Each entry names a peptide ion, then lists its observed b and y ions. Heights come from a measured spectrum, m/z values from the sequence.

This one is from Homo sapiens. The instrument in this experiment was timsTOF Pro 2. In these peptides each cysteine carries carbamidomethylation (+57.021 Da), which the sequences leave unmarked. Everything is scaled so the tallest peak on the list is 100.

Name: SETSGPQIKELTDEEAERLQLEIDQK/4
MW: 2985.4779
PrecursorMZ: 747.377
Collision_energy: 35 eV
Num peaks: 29
217.08 39 b2
275.17 99 y2
318.13 32 b3
390.20 21 y3
462.18 52 b5
503.28 53 y4
585.80 64 b11++
632.33 50 y5
636.33 23 b12++
636.35 57 y10++
671.87 67 y11++
687.29 53 b7
736.39 75 y12++
745.41 31 y6
800.38 44 b8
800.91 83 y13++
858.43 91 y14++
873.47 62 y7
908.95 81 y15++
965.49 62 y16++
986.55 63 y8
1030.01 46 y17++
1057.52 100 b10
1094.06 30 y18++
1121.55 73 b20++
1142.65 45 y9
1170.60 7 b11
1242.61 70 b22++
1600.82 53 y13

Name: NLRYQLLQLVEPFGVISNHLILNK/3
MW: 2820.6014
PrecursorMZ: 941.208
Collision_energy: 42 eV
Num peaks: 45
374.24 26 y3
451.27 18 b7++
469.77 28 y8++
487.32 19 y4
515.30 50 b8++
526.32 12 y9++
547.30 13 b4
571.84 23 b9++
600.41 15 y5
604.36 24 y11++
621.37 20 b10++
675.36 12 b5
677.90 10 y12++
685.89 32 b11++
726.42 92 y13++
734.42 18 b12++
737.47 20 y6
788.44 33 b6
790.94 29 y14++
836.46 19 b14++
840.48 18 y15++
851.51 19 y7
886.00 16 b15++
897.02 16 y16++
901.53 22 b7
938.54 14 y8
942.54 100 b16++
961.05 20 y17++
986.06 2 b17++
1029.58 29 b8
1051.63 18 y9
1111.61 21 b19++
1142.67 26 b9
1150.69 15 y10
1168.15 28 b20++
1207.72 13 y11
1219.69 14 y21++
1224.69 21 b21++
1241.74 12 b10
1281.23 32 b22++
1338.26 18 b23++
1354.78 7 y12
1370.78 16 b11
1451.84 27 y13
1580.88 11 y14

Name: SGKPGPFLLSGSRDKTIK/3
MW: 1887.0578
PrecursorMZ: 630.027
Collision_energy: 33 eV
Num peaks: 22
273.16 29 b3
361.24 18 y3
370.21 29 b4
489.34 33 y4
524.28 27 b6
604.37 21 y5
671.35 15 b7
682.90 10 y12++
700.37 27 b14++
731.42 34 y13++
759.94 38 y14++
784.44 19 b8
808.46 100 y15++
814.94 26 b16++
847.50 21 y7
871.48 58 b17++
897.52 24 b9
904.52 19 y8
984.55 13 b10
991.55 22 y9
1104.64 28 y10
1128.60 20 b12

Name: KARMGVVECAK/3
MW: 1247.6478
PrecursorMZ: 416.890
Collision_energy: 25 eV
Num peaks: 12
371.72 84 b7++
378.18 66 y3
436.24 55 b8++
487.28 34 b4
507.22 54 y4
525.27 54 y9++
551.78 67 b10++
560.78 100 y10++
606.29 65 y5
643.37 76 b6
742.44 39 b7
871.48 37 b8

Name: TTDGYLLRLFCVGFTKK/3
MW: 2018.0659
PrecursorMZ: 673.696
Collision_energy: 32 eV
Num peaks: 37
203.10 6 b2
275.21 1 y2
318.13 5 b3
375.15 8 b4
376.26 3 y3
460.75 5 b8++
493.76 4 y8++
517.29 5 b9++
523.32 1 y4
538.21 3 b5
550.30 2 y9++
580.35 9 y5
590.82 4 b10++
628.35 12 y10++
651.30 3 b6
670.84 3 b11++
679.41 9 y6
684.89 17 y11++
720.37 5 b12++
741.44 36 y12++
748.88 4 b13++
764.38 1 b7
822.42 2 b14++
822.97 17 y13++
839.44 12 y7
851.48 29 y14++
908.99 100 y15++
920.48 4 b8
936.99 3 b16++
959.52 16 y16++
986.51 3 y8
1033.57 3 b9
1099.60 3 y9
1180.64 4 b10
1340.67 6 b11
1368.78 3 y11
1496.76 2 b13

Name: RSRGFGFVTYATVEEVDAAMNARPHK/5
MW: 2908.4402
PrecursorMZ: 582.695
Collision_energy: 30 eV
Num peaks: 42
284.17 3 y2
331.18 10 b6++
361.71 10 y6++
381.22 13 y3
400.24 7 b3
404.71 10 b7++
427.23 7 y7++
454.25 28 b8++
457.26 13 b4
462.75 10 y8++
498.26 27 y9++
504.77 54 b9++
537.33 10 y4
555.78 37 y10++
586.30 100 b10++
605.31 67 y11++
608.36 13 y5
621.82 62 b11++
669.83 45 y12++
672.35 81 b12++
721.88 25 b13++
722.41 16 y6
734.35 51 y13++
783.89 26 y14++
786.40 16 b14++
808.42 7 b7
834.41 22 y15++
850.92 33 b15++
853.45 32 y7
869.93 3 y16++
900.46 9 b16++
907.49 8 b8
924.48 23 y8
995.52 14 y9
1008.54 4 b9
1094.53 4 b20++
1110.55 28 y10
1153.57 7 y21++
1209.62 17 y11
1242.64 3 b11
1338.66 4 y12
1467.70 4 y13

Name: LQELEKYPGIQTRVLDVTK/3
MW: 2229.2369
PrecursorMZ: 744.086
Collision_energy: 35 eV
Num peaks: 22
242.15 99 b2
347.23 78 y3
371.19 52 b3
415.76 82 y7++
575.34 64 y5
613.32 45 b5
663.89 87 y12++
741.41 39 b6
745.42 100 y13++
778.93 50 b13++
809.47 88 y14++
828.46 54 b14++
830.51 57 y7
873.99 18 y15++
904.48 88 b7
930.53 56 y16++
942.51 77 b16++
992.05 72 b17++
995.05 68 y17++
1001.53 31 b8
1059.08 68 y18++
1326.77 7 y12